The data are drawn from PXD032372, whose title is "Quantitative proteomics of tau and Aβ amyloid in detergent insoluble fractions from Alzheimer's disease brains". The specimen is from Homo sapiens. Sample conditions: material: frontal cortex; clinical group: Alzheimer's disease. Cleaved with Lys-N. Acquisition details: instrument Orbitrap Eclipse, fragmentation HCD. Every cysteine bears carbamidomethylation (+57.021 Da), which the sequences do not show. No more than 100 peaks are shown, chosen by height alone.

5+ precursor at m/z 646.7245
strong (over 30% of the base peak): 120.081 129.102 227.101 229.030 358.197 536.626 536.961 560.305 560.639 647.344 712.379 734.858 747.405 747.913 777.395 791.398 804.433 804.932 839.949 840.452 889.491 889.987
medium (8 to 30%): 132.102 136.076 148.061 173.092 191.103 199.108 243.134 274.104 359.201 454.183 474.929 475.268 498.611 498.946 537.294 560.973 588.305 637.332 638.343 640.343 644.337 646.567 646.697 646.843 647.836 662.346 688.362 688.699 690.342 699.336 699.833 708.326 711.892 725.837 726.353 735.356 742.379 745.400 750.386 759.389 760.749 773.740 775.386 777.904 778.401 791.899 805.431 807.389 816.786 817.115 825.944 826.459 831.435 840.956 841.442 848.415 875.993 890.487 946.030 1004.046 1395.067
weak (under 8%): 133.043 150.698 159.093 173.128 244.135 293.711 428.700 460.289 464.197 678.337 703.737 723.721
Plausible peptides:
#1 KKPRPTRAEGSDVANAVLDGADCIMLSGETA 0.90
Modified residues: only the fixed ones
Molecular formula: C133H225N41O48S2
Theoretical neutral mass: 3228.5867 Da
Precursor mass error: -0.2 ppm
Share of listed intensity explained: 51%
Backbone bonds with an ion: 13 of 30
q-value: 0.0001
Organism: Homo sapiens
Order not fixed by the main ion series: P3-D12, D19-G20, A21-D22, C23-I24, M25-L26, S27-E29, T30-A31
Peak assignments: b2++ (129.102) | imm(C(cam)) (133.043) | y2-H2O (173.092) | y2 (191.103) | internal PT (199.108) | internal EGS (274.104) | y5 (464.197) | b13+++ (474.929) | b13+++ iso1 (475.268) | b14+++ (498.611) | b14+++ iso1 (498.946) | b15+++ (536.626) | b15+++ iso1 (536.961) | b15+++ iso2 (537.294) | b16+++ (560.305) | b16+++ iso1 (560.639) | b16+++ iso2 (560.973) | b12++ (662.346) | b20+++ (688.362) | b20+++ iso1 (688.699) | y7 (708.326) | b13++ (711.892) | b14++ (747.405) | b14++ iso1 (747.913) | b22+++ (750.386) | b15++ (804.433) | b15++ iso1 (804.932) | b15++ iso2 (805.431) | b16-NH3++ (831.435) | b16++ (839.949) | b16++ iso1 (840.452) | b16++ iso2 (840.956) | b24+++ (841.442) | b17++ (889.491) | b17++ iso1 (889.987) | b17++ iso2 (890.487) | b18++ (946.030)